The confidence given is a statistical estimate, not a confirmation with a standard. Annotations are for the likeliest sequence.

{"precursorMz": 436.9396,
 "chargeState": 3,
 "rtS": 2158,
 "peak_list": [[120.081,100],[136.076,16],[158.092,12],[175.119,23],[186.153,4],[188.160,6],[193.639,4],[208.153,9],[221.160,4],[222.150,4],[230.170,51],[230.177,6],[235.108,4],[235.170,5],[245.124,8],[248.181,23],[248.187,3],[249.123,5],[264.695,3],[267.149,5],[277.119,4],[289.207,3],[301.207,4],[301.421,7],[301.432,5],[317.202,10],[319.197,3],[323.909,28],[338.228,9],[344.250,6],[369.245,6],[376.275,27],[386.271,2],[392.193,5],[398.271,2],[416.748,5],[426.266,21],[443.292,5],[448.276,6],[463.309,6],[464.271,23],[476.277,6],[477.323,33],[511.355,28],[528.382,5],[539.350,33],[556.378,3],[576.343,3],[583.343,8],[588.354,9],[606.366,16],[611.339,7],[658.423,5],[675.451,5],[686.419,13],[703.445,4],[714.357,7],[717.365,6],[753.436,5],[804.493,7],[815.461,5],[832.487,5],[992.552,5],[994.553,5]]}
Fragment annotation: y1 (376.275) | y2 (477.323) | y3 (606.366) | y4 (753.436) | b1 (386.271) | b1 2+ (193.639) | b2 (443.292) | b2 2+ (222.150) | b3 (556.378) | b4 (703.445) | b5 (832.487) | b5 2+ (416.748) | y3-H2O (588.354) | b2-NH3 (426.266) | b3-NH3 (539.350) | b4-NH3 (686.419) | b5-NH3 (815.461) | a3 (528.382) | a4 (675.451) | a5 (804.493) | internal FE-CO (249.123) | internal FE (277.119) | imm(F) (120.081) | whole tag (230.170)
Match: (+229.16)-RGIFETK(+229.16), secure
Modifications: a TMT 6/10/11-plex tag on the N-terminus and a TMT 6/10/11-plex tag on K7 | Chemical formula: C54[13C]8H103N13[15N]2O15 | Theoretical neutral mass: 1307.7967 Da | Explained intensity: 53% | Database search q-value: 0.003 | Cleavage: one end was not made by the enzyme | Residues whose order the peaks leave open: none

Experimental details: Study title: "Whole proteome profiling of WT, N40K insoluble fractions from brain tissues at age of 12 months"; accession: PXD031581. The material is from Mus musculus. Hippocampus extracted with RIPA; insoluble pellet in 8 M urea/2% SDS, in-gel digestion, TMT labeling, basic pH RP-HPLC into 80 fractions, 2.5 h C18 nanoLC gradient, Q Exactive HF data-dependent MS/MS. Recorded for this sample: run type: fraction series; material: hippocampus; time: 12 months of age; extract: RIPA-insoluble fraction (8 M urea, 2% SDS); tmt mix: wild type and N40K transgenic; fraction: 25. The protease here was trypsin. Tandem mass spectra were obtained on Q Exactive HF by means of HCD fragmentation.